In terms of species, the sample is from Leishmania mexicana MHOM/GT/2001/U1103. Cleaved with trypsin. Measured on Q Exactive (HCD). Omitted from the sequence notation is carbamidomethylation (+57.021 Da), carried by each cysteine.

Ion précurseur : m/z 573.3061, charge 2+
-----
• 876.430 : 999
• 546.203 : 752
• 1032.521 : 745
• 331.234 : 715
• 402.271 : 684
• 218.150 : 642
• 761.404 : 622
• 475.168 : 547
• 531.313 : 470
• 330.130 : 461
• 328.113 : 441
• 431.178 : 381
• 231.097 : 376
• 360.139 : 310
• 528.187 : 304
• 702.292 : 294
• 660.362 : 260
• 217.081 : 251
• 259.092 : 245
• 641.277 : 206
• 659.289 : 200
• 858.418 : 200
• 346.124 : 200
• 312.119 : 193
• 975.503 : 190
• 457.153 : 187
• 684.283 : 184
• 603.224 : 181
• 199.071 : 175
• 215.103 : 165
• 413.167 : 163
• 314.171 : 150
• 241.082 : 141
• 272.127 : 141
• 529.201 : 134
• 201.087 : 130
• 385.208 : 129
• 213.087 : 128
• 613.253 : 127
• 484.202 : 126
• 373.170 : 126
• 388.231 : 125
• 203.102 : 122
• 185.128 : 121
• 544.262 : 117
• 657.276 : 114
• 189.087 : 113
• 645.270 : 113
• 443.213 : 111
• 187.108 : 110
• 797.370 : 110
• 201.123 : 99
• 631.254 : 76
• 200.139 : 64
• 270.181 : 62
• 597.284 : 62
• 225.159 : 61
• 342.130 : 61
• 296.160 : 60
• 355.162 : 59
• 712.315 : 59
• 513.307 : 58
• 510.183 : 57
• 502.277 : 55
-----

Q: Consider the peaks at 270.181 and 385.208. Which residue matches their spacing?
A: The spacing of 115.027 matches aspartate (D), whose residue mass is 115.027.

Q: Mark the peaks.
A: 218.150 [y2]; 331.234 [y3]; 402.271 [y4]; 531.313 [y5]; 660.362 [y6]; 761.404 [y7]; 876.430 [y8]; 975.503 [y9]; 1032.521 [y10]; 270.181 [b3]; 385.208 [b4]; 200.139 [y2-H2O]; 201.123 [y2-NH3]; 513.307 [y5-H2O]; 858.418 [y8-H2O]; 597.284 [b6-H2O]; 797.370 [b8-H2O]; 185.128 [int. AL]; 187.108 [int. VD-CO]; 189.087 [int. DT-CO]; 199.071 [int. DT-H2O]; 201.087 [int. EA]; 203.102 [int. TE-CO]; 213.087 [int. TE-H2O]; 215.103 [int. VD]; 217.081 [int. DT]; 231.097 [int. TE]; 241.082 [int. EE-H2O]; 259.092 [int. EE]; 296.160 [int. EAL-H2O]; 312.119 [int. EEA-H2O]; 314.171 [int. EAL]; 328.113 [int. DTE-H2O]; 330.130 [int. EEA]; 342.130 [int. TEE-H2O]; 346.124 [int. DTE]; 360.139 [int. TEE]; 373.170 [int. GVDT]; 431.178 [int. TEEA]; 443.213 [int. EEAL]; 475.168 [int. DTEE]

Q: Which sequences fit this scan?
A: IGVDTEEALAK
Match confidence: firm
Other contenders: none

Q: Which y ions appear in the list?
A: y2, y3, y4, y5, y6, y7, y8, y9 and y10.

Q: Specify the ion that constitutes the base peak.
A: m/z 876.430 is identified as y8, representing the last 8 residues (DTEEALAK), charge 1+.

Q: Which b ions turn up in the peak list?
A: b3 and b4.